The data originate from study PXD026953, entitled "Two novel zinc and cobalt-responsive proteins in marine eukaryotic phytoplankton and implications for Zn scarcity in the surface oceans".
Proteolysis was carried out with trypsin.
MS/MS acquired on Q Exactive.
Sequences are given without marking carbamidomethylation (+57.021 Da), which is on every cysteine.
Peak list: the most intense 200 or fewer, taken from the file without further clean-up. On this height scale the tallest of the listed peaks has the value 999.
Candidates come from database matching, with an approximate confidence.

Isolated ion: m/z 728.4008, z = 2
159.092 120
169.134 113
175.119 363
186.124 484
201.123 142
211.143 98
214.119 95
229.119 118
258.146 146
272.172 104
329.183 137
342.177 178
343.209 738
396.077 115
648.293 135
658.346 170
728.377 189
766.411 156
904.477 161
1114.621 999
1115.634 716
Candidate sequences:
* NVQPIFVSIDPAR	0.99
Molecular formula: C66H106N18O19; Explained intensity: 78%; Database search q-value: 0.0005; Measured neutral mass: 1454.787 Da
Matched peaks: y1 (175.119), a2 (186.124), int(SI) (201.123), int(PI) (211.143), b2 (214.119), int(ID) (229.119), b3 (342.177), y3 (343.209), y6 (658.346), y8 (904.477), y10 (1114.621), y10+i (1115.634)